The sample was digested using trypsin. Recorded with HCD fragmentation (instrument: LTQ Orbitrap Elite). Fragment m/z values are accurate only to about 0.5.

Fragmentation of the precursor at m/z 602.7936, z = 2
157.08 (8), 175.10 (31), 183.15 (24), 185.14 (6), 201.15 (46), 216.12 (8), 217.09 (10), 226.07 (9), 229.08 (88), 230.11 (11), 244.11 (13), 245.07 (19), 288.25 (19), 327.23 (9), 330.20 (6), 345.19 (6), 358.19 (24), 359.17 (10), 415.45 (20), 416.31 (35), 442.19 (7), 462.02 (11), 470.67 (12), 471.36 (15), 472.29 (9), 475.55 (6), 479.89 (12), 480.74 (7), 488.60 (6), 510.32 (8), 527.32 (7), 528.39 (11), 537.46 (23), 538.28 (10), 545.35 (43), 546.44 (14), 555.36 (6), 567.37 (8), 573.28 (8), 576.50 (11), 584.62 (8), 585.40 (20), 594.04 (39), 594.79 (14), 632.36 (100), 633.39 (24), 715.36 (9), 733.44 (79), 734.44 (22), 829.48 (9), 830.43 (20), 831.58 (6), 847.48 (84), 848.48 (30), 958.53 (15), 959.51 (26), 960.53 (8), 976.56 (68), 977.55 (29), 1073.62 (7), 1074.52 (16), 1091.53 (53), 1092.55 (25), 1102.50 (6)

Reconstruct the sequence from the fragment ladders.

The precursor ion at m/z 602.7936 carries charge 2+, so its neutral mass is 1203.573 Da.

y series, read from the C-terminus, starting from water plus a proton (19.018):
y1 175.10: +156.08 = R
y2 288.25: +113.15 = L/I
y3 416.31: +128.06 = K/Q
y4 545.35: +129.04 = E
y5 632.36: +87.01 = S
y6 733.44: +101.08 = T
y7 847.48: +114.04 = N
y8 976.56: +129.08 = E
y9 1091.53: +114.97 = D
What is left from the last y ion to MH+: 113.05 = L/I

b ions in order from the N-terminus, measured from a proton (1.007):
b2 229.08: +228.07 = a gap that may be D + L/I, or E + V, or M + P, or N + N (this step gives no order)
b3 358.19: +129.11 = E
b4 472.29: +114.10 = N
b5 573.28: +100.99 = T

The peptide LDENTSEQIR is the match, with a theoretical mass of 1203.573 Da. The masses do not tell L from I or K from Q, so that choice is not read from the ladders.

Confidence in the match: 0.99
Explained peaks:
- y(1)-H2O, 157.08
- y(1), 175.10
- a(2), 201.15
- b(2), 229.08
- y(2), 288.25
- a(3), 330.20
- b(3), 358.19
- y(3), 416.31
- b(4), 472.29
- y(4)-H2O, 527.32
- y(4)-NH3, 528.39
- y(4), 545.35
- b(5)-H2O, 555.36
- b(5), 573.28
- prec-H2O++, 594.04
- y(5), 632.36
- y(5) M+1, 633.39
- y(6)-H2O, 715.36
- y(6), 733.44
- y(6) M+1, 734.44
- y(7)-H2O, 829.48
- y(7)-NH3, 830.43
- y(7)-NH3 M+1, 831.58
- y(7), 847.48
- y(7) M+1, 848.48
- y(8)-H2O, 958.53
- y(8)-NH3, 959.51
- y(8)-NH3 M+1, 960.53
- y(8), 976.56
- y(8) M+1, 977.55
- y(9)-H2O, 1073.62
- y(9)-NH3, 1074.52
- y(9), 1091.53
- y(9) M+1, 1092.55